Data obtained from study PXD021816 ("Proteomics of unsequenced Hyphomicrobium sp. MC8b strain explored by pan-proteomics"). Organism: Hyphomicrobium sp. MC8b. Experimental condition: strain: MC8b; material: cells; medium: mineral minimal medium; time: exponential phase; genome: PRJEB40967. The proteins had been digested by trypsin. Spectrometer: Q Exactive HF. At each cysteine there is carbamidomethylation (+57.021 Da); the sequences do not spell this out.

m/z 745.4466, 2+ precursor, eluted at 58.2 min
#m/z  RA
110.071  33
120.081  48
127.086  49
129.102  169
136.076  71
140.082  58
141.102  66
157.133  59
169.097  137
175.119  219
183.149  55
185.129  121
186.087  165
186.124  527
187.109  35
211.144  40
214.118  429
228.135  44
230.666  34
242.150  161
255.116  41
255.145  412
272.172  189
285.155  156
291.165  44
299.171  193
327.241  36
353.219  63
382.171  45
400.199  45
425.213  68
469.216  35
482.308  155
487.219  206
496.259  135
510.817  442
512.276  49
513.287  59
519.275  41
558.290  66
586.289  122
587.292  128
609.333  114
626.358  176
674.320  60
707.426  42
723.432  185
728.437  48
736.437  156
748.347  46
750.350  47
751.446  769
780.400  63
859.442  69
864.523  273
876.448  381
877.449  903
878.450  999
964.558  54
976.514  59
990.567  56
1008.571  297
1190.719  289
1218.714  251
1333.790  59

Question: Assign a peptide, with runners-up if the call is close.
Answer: IAGLDRIPATPLPR (0.99)

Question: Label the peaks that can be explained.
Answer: 157.133 (a2); 175.119 (y1); 185.129 (b2); 242.150 (b3); 255.145 (y2-NH3); 272.172 (y2); 482.308 (y4); 510.817 (y9++); 609.333 (b6-NH3); 626.358 (b6); 736.437 (p-H2O++); 751.446 (y7); 864.523 (y8); 990.567 (b10-H2O); 1008.571 (b10); 1190.719 (a12); 1218.714 (b12)